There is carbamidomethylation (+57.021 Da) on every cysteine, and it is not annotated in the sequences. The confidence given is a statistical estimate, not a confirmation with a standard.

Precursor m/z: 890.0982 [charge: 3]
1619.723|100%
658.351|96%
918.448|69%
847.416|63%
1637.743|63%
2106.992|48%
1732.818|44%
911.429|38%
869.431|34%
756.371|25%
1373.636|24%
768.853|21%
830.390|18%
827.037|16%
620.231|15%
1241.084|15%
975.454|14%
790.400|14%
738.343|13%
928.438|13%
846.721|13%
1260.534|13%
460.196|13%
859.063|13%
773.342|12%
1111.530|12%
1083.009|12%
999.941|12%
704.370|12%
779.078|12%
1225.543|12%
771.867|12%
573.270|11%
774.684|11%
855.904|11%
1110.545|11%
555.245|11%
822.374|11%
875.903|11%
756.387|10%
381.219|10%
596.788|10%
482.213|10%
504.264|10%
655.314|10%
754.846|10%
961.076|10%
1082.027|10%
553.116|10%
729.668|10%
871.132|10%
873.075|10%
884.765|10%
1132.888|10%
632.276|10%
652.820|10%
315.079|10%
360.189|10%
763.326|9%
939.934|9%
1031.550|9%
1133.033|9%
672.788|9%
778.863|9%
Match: LGDYINWHNLM(ox)YTIAGSAQVEEK, 0.90
Formula: C119H178N30O38S
Share of listed intensity explained: 48%
Backbone bonds with an ion: 9 of 22
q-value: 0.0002
Neutral mass: 2667.273 Da
Stretches of unproven order: L1-Y4, N6-M11, S17-Q19, V20-K23
Assignments: y4 (504.264), b12^2 (768.853), y7 (790.400), y8-NH3 (830.390), y8 (847.416), b14^2 (875.903), b15^2 (911.429), y9 (918.448), b16^2 (939.934), y10 (1031.550), b19^2 (1083.009), y19^2 (1110.545), y21-NH3^2 (1241.084), b11 (1373.636), b13-H2O (1619.723), b13 (1637.743), b14-H2O (1732.818), y18 (2106.992)

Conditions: Proteolytic enzyme: trypsin. Mass spectrometer used: timsTOF Pro.